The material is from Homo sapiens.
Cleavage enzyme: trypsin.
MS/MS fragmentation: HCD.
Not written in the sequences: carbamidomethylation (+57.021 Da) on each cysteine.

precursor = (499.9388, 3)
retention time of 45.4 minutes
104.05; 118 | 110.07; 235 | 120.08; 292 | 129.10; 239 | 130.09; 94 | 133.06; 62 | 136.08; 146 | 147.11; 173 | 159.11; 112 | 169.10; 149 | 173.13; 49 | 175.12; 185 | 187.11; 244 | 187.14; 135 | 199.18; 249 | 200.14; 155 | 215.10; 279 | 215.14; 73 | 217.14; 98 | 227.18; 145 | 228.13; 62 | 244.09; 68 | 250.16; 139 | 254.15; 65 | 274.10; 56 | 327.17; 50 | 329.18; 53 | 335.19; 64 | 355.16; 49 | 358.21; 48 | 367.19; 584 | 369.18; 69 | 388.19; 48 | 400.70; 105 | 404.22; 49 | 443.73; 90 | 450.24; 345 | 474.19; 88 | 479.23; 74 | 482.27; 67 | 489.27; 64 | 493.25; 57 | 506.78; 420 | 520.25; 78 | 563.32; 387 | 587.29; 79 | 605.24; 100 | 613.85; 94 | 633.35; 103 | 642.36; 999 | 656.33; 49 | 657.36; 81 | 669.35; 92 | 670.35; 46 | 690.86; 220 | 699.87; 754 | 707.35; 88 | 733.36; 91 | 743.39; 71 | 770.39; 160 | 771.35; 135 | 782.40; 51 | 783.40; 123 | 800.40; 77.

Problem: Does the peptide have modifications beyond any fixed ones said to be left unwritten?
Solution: No reportable modification.

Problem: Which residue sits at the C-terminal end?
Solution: R, arginine.

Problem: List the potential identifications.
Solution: VDGTLLVGEDAPRR
Estimated probability: 0.99

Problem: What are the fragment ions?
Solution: y12 2+ at 642.36 | y13 2+ at 699.87 | y9 2+ at 506.78 | y10 2+ at 563.32 | y8 2+ at 450.24 | b2 at 215.10 | internal LL-CO at 199.18 | a2 at 187.11 | y13-H2O 2+ at 690.86 | y1 at 175.12 | internal AP at 169.10 | internal LL at 227.18 | y4 2+ at 250.16 | internal TL-CO at 187.14 | y7 2+ at 400.70 | y12-H2O 2+ at 633.35 | y11 2+ at 613.85 | y7 at 800.40 | internal TL at 215.14 | internal DGT at 274.10 | y7-H2O at 782.40 | b4-H2O at 355.16

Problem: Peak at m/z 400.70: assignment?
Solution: m/z 400.70 corresponds to y7 2+, i.e. the last 7 residues (GEDAPRR), charge 2+.

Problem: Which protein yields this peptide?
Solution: Chromodomain-helicase-DNA-binding protein 8 (CHD8, Q9HCK8), residues 2321 to 2334.